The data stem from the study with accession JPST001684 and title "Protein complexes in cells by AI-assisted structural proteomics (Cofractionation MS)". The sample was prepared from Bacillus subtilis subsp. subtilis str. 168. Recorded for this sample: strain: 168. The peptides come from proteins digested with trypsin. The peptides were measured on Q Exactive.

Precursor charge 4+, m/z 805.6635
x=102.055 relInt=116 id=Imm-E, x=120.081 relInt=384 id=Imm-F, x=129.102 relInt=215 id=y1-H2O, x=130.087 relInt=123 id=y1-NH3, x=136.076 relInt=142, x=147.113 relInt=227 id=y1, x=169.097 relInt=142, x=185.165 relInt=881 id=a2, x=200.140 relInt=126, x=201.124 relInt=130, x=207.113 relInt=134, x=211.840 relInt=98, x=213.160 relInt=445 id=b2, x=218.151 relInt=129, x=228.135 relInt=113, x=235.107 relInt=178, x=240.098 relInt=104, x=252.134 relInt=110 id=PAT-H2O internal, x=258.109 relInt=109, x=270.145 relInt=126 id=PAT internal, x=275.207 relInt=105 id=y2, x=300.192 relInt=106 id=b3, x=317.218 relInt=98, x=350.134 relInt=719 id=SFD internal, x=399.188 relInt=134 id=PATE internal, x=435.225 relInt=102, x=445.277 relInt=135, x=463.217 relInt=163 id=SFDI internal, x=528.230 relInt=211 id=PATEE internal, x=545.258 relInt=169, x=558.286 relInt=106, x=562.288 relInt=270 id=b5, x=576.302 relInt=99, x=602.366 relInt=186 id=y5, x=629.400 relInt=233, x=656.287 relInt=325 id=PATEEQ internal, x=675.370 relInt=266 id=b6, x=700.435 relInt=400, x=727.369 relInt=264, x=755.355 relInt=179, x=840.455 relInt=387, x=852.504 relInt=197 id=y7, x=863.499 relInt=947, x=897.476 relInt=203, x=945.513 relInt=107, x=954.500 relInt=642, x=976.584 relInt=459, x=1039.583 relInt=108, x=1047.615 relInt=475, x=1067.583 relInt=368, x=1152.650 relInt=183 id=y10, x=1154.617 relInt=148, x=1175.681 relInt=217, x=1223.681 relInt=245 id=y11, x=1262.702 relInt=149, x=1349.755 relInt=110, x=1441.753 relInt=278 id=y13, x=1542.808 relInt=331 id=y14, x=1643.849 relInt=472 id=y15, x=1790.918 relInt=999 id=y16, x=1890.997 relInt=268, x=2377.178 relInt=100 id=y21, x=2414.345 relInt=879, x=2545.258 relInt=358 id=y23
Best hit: LVSFDIPATEEQVFTTSMATAQHIAQQKK (prob. 0.99)
Theoretical neutral mass: 3218.6282 Da | Error: -1.0 ppm | Share of listed intensity explained: 49% | Backbone bonds with an ion: 15 of 28 | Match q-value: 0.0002